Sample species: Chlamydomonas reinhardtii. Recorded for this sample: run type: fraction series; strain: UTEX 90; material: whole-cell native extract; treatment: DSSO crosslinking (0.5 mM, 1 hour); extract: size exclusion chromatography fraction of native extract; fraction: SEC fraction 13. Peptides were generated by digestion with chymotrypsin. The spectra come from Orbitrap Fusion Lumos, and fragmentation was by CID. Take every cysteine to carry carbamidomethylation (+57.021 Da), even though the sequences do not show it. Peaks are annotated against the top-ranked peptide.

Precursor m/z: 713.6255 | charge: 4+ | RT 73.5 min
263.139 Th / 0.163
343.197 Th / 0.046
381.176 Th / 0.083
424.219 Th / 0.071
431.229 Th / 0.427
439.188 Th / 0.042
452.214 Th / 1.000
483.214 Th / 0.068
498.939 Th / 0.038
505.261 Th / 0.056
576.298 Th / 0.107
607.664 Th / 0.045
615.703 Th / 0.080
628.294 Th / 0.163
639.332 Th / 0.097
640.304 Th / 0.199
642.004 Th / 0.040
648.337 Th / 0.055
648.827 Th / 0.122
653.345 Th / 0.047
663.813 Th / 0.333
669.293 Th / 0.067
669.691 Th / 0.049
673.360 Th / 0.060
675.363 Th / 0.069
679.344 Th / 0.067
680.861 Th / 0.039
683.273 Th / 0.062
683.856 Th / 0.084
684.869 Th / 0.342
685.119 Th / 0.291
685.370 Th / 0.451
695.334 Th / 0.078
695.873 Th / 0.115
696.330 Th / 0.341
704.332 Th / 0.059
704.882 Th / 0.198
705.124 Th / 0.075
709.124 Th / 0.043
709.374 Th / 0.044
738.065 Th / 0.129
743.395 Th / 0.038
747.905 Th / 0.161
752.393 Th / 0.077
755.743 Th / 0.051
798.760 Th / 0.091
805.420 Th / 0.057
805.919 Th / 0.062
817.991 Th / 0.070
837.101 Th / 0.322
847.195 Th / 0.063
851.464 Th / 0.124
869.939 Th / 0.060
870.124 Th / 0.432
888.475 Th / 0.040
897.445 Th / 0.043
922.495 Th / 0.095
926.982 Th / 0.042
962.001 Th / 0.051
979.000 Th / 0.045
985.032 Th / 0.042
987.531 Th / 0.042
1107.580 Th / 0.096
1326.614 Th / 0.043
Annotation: 343.197 b3 | 498.939 y13+++ | 640.304 y5 | 679.344 b12++ | 683.856 y12++ | 684.869 y24++++ | 685.119 y24++++ isotope | 685.370 y24++++ 2nd isotope | 709.124 precursor-H2O++++ | 709.374 precursor-NH3++++ | 738.065 b20+++ | 743.395 b13++ | 747.905 y13++ | 755.743 y20+++ | 798.760 y21+++ | 805.420 y14++ | 805.919 y14++ isotope | 837.101 y22+++ | 869.939 y15++ | 870.124 y23+++ | 962.001 y17++
Likeliest peptide: DKVDELTKALEDKGVRVVTDTRSNY [0.90]
Calculated mass: 2850.4723 Da
Share of listed intensity explained: 38%
Bonds covered: 11 of 24
Protein's organism: Chlamydomonas reinhardtii
Order not shown by the fragments: L6-K8, A9-L10, G14-D20, T21-Y25